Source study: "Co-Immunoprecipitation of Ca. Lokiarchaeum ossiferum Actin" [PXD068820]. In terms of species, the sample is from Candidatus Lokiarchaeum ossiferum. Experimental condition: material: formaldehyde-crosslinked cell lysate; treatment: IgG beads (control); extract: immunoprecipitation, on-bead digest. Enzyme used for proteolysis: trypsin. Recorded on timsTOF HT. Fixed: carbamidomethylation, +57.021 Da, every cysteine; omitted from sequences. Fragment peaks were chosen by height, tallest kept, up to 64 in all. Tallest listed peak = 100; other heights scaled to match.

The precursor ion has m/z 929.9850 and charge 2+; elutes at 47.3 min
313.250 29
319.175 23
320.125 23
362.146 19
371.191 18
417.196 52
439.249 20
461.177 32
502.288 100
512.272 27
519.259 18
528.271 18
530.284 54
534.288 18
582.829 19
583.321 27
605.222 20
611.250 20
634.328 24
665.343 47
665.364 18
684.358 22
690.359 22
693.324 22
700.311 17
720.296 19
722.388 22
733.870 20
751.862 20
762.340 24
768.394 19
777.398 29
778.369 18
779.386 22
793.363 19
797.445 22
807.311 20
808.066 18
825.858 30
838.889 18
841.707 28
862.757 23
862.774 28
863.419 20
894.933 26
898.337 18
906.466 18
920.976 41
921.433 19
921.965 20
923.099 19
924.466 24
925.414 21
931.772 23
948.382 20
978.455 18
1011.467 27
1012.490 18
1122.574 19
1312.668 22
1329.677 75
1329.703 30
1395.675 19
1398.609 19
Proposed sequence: TLSDIPLGM[Oxidation]IDANQNIK 90%
PTMs: oxidation on M9
Elemental formula: C79H135N21O28S
Calculated mass: 1857.9506 Da
Explained intensity: 29%
Bond coverage: 4 of 16
Taxon: Candidatus Lokiarchaeum
Observed mass: 1857.955 Da
Order not fixed by the main ion series: T1-S3, P6-G8, M9-K17
Marked peaks: 417.20 b4 | 502.29 a5 | 512.27 b5-18 | 530.28 b5 | 665.34 y12^2 | 779.39 y14^2 | 797.45 b8 | 920.98 precursor-18^2 | 1312.67 y12-17 | 1329.68 y12